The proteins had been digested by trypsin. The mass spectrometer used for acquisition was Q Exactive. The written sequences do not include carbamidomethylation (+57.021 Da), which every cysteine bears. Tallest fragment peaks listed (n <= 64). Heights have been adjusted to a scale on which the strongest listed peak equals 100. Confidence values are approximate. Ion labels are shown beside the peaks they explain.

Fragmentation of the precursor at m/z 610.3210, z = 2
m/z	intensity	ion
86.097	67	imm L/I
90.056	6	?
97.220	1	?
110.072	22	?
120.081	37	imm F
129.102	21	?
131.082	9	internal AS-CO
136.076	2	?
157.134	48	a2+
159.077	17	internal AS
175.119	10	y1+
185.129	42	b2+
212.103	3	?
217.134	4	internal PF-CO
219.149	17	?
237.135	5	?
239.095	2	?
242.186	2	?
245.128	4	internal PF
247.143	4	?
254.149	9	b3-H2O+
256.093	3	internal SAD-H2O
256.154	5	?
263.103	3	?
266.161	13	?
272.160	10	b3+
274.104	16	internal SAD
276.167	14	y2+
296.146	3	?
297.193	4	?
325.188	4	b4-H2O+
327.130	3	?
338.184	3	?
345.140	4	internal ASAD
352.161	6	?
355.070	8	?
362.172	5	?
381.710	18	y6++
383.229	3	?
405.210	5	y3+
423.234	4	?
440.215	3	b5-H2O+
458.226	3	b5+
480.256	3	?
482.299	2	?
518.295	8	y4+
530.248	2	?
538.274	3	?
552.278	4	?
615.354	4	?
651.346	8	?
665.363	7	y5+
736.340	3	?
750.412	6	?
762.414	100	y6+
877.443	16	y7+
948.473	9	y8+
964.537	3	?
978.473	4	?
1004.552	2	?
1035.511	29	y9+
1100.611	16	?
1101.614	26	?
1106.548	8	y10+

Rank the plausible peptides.
* LASADPFLETR | 99%
Likely also present: VFDVHKPGPVVVETFR/3 at m/z 609.34, with b2+ at 247.143, b3+ at 362.172, y3+ at 423.234, y4+ at 552.278, y5+ at 651.346, y6+ at 750.412, y10+ at 1100.611